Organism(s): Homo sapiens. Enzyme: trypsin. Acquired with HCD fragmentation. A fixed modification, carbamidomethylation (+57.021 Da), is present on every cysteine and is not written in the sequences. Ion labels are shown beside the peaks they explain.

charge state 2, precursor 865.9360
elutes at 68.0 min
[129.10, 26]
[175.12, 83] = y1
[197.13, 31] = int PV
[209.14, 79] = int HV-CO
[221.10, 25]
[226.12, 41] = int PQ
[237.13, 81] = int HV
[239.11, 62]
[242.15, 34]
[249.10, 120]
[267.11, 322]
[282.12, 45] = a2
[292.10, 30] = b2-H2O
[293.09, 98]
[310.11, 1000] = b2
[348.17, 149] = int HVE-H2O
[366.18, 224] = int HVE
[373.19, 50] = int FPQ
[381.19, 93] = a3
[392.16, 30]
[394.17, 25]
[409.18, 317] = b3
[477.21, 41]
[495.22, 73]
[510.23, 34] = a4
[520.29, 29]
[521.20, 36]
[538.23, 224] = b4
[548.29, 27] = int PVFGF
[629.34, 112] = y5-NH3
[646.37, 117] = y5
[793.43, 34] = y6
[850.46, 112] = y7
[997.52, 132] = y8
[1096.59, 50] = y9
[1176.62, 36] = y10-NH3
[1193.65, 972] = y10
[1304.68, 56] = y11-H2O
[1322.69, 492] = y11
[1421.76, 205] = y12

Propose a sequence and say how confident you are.
[Carbamyl]-EHVEPVFGFPQFVR
Assignment confidence: secure
Could also be: none found

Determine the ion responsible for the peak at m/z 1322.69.
The peak at m/z 1322.69 is y11: the last 11 residues (EPVFGFPQFVR), charge 1+.

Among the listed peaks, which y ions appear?
y1, y5, y6, y7, y8, y9, y10, y11 and y12.

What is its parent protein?
Ribonuclease H2 subunit A (RNASEH2A, O75792), residues 222 to 235.